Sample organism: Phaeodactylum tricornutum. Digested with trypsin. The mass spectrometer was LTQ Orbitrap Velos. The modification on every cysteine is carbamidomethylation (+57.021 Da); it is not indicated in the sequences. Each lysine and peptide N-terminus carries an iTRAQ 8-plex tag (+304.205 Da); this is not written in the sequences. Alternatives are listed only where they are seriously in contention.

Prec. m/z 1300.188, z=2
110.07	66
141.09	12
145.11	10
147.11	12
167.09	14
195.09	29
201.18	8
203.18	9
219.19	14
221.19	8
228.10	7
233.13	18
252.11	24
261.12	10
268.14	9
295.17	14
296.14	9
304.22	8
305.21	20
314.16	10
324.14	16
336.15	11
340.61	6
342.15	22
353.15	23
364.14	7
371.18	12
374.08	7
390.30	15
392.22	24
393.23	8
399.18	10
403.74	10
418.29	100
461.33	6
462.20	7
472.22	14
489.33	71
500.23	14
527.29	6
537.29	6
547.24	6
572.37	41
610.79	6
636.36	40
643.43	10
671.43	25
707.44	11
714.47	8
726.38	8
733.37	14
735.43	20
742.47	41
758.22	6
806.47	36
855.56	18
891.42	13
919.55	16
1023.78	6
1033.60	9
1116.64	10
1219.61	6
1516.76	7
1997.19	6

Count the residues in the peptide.
The peptide has 23 residues.

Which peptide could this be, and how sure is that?
1. LAM[Oxidation]VAIGGM[Oxidation]VTGSAITGHGFPYL (prob. 0.99)

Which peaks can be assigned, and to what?
110.07  immonium H
167.09  int GH-CO
195.09  int GH
233.13  int PY-CO
252.11  int GHG
261.12  int PY
295.17  y2
296.14  int TGH
305.21  cleaved tag
342.15  int HGF
353.15  int TGHG
390.30  a1
392.22  y3
399.18  int GHGF
418.29  b1
461.33  a2
489.33  b2
572.37  b3-CH4SO
636.36  b3
671.43  b4-CH4SO
707.44  a4
733.37  y6
735.43  b4
742.47  b5-CH4SO
806.47  b5
855.56  b6-CH4SO
891.42  y8
919.55  b6
1033.60  b8
1116.64  b9-CH4SO
1219.61  y12

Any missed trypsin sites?
Missed cleavages: none.

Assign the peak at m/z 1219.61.
Ion: y12. m/z: 1219.61. Corresponds to the last 12 residues (GSAITGHGFPYL), charge 1+.

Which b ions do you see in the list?
b1, b2, b3, b4, b5, b6 and b8.

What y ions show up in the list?
y2, y3, y6, y8 and y12.